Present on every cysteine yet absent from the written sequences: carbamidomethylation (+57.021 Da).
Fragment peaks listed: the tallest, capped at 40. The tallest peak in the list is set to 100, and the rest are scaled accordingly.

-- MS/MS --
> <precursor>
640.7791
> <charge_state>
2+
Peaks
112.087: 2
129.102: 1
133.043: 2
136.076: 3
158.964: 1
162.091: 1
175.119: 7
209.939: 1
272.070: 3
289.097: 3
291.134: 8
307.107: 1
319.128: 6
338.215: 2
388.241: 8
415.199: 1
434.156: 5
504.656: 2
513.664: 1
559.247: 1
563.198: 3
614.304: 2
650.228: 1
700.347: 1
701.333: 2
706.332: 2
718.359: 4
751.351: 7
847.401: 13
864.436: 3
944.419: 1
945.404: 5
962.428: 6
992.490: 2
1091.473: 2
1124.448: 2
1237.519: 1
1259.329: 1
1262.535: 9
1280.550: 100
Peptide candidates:
#1 (+26.02)-YEDESGADGRR, probability 0.80
Neutral mass: 1279.544 Da
Peaks accounted for: 112.087 (imm R-17), 136.076 (imm Y), 162.091 (a(1)), 175.119 (y(1)), 291.134 (a(2)), 319.128 (b(2)), 388.241 (y(3)), 415.199 (y(8)-18(2+)), 434.156 (b(3)), 563.198 (b(4)), 614.304 (y(6)-17), 650.228 (b(5)), 700.347 (y(7)-18), 701.333 (y(7)-17), 718.359 (y(7)), 847.401 (y(8)), 944.419 (y(9)-18), 945.404 (y(9)-17), 962.428 (y(9)), 1091.473 (y(10)), 1280.550 (precursor)

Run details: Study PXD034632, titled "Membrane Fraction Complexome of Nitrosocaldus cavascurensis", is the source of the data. Material from Candidatus Nitrosocaldus cavascurensis was analysed. Digestion of the proteins employed trypsin. The instrument used was Q Exactive HF. Note that fragments of known charge are reported as if singly charged.